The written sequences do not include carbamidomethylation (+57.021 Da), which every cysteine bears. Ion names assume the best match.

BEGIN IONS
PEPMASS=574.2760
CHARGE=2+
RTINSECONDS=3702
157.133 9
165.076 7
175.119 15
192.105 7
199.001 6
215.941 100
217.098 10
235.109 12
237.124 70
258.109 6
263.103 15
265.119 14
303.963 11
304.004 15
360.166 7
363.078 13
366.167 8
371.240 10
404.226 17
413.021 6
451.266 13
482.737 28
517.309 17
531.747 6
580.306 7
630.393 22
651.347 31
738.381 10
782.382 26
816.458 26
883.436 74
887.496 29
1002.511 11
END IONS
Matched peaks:
883.436,y7
237.124,a2
651.347,y5
782.382,y6
175.119,y1
265.119,b2
451.266,y3
366.167,b3
580.306,y4
Likeliest peptide: TYTMAEYLR (99%)
Molecular formula: C51H78N12O16S; Calculated monoisotopic mass: 1146.5379 Da; Error: -0.4 ppm; Bond coverage: 6 of 8; Protein: Profilin (pfn2b, Q802D5); Taxon: Danio rerio; Observed mass: 1146.537 Da; Residues whose order the peaks leave open: T1-Y2, Y7-L8

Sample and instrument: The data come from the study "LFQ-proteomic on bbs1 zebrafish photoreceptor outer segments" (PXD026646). Sample: Danio rerio. Recorded for this sample: material: photoreceptor outer segments (retina); genotype: bbs1 knockout; time: adult, 5 months; extract: sucrose gradient enriched outer segments. Proteolysis was carried out with trypsin. Instrument: Q Exactive HF, HCD.